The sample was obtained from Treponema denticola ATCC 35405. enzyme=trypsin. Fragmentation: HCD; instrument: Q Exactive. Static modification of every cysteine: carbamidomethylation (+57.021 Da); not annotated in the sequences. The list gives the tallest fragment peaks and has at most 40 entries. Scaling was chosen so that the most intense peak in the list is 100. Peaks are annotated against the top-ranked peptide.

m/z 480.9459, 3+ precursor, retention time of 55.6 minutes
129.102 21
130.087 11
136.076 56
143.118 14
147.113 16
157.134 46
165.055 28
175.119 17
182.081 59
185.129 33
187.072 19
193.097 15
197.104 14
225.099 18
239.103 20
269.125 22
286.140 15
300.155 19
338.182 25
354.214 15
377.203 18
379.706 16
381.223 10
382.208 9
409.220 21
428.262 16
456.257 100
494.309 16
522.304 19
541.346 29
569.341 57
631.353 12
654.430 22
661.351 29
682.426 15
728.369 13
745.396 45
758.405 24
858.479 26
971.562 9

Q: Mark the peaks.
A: 175.119 = y1+ +R | 631.353 = y5+ | 745.396 = y6+ +N | 858.479 = y7+ +I | 971.562 = y8+ +L | 185.129 = b2+ +LA | 728.369 = y6-NH3+ | 157.134 = a2+ | 286.140 = int. VGE | 300.155 = int. GEL

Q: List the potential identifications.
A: LAVGELINAEQKR
Posterior probability: 98%
Could also be: nothing close
Apparently also in the isolation window: GRIEILPGGGITEK, 3+, precursor 480.61. Ions: 147.113 = y1+ | 377.203 = y3+ | 456.257 = b4+ | 569.341 = b5+ | 661.351 = y7+ | 682.426 = b6+ | 758.405 = y8+